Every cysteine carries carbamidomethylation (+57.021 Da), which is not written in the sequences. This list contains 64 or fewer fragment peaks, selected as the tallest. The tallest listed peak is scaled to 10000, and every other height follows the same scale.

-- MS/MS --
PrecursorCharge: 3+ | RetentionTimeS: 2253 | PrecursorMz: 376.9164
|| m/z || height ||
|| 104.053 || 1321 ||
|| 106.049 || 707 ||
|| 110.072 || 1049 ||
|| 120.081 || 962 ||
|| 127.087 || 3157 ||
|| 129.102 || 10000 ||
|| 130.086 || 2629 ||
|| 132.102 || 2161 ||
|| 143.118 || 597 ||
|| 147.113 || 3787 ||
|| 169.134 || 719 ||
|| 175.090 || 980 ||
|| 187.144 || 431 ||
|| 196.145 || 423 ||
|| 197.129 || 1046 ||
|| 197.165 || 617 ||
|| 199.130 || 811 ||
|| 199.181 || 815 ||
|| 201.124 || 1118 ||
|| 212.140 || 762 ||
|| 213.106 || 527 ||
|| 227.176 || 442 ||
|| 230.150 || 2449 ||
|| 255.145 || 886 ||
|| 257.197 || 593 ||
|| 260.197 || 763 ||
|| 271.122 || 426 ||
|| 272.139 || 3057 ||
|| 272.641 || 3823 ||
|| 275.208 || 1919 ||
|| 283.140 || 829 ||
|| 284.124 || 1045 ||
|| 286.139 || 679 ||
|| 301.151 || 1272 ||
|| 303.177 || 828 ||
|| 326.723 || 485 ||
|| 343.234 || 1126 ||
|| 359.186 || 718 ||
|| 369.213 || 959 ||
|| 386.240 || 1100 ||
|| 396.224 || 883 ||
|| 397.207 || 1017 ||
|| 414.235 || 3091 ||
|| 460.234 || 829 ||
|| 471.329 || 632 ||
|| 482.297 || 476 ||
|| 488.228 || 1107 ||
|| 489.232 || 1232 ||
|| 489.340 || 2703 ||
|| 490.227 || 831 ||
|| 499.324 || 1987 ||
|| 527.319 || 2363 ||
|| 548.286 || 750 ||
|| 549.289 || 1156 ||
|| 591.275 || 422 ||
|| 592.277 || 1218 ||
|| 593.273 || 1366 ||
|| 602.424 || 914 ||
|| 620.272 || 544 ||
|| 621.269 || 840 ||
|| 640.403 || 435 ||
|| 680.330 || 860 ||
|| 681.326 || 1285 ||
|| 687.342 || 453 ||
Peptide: KGDLLILTKK
Estimated confidence: 0.99
Other contenders: none found
Modified residues: none
Molecular formula: C52H97N13O14
Calculated monoisotopic mass: 1127.7278 Da
Precursor mass error: -0.4 ppm
Explained intensity: 46%
Bond coverage: 6 of 9
Precursor neutral mass: 1127.727 Da
Fragment assignments:
m/z 129.102: y1-18
m/z 130.086: y1-17
m/z 147.113: y1
m/z 257.197: y2-18
m/z 275.208: y2
m/z 283.140: b3-18
m/z 284.124: b3-17
m/z 286.139: GDL internal
m/z 301.151: b3
m/z 343.234: LTK internal
m/z 386.240: a4
m/z 396.224: b4-18
m/z 397.207: b4-17
m/z 414.235: b4
m/z 471.329: y4-18
m/z 489.340: y4
m/z 499.324: a5
m/z 527.319: b5
m/z 602.424: y5
m/z 640.403: b6

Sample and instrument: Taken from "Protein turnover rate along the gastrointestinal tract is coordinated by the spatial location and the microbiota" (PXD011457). The analysed material came from Mus musculus. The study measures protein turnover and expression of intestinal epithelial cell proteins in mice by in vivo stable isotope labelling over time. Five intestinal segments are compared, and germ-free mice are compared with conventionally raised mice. Sample details: fraction: SAX fraction pH 11. Proteins were subjected to digestion with trypsin. Fragmentation was carried out by HCD.